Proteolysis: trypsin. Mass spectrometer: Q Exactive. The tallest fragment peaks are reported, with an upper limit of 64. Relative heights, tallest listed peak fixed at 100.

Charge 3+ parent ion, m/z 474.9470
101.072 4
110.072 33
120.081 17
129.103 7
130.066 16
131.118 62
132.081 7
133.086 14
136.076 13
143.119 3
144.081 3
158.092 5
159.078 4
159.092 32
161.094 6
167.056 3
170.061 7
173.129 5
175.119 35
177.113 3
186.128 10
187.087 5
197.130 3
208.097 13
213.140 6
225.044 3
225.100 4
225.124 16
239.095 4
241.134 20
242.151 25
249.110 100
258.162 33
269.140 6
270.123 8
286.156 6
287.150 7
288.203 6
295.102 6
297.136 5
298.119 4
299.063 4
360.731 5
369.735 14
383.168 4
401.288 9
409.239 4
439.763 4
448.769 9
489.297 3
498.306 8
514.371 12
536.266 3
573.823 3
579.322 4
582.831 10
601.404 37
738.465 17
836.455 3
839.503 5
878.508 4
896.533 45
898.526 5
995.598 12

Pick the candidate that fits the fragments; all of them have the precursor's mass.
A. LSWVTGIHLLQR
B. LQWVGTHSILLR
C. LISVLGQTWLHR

(B)
Totals of matched b and y ions: 1 for A, 13 for B and 1 for C.

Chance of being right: 99%
Labelled peaks:
896.533  y8
601.404  y5
175.119  y1
258.162  int. WV-28
110.072  H immonium
159.092  W immonium
242.151  b2
738.465  y6
225.124  b2-17
369.735  y6(2+)
514.371  y4
995.598  y9
582.831  y10-17(2+)
401.288  y3
448.769  y8(2+)
498.306  y9(2+)
286.156  int. WV
288.203  y2
158.092  y1-17
360.731  y6-18(2+)
839.503  y7
439.763  y8-18(2+)
101.072  Q immonium
225.100  int. HS
159.078  int. GT
383.168  int. GTHS
489.297  y9-18(2+)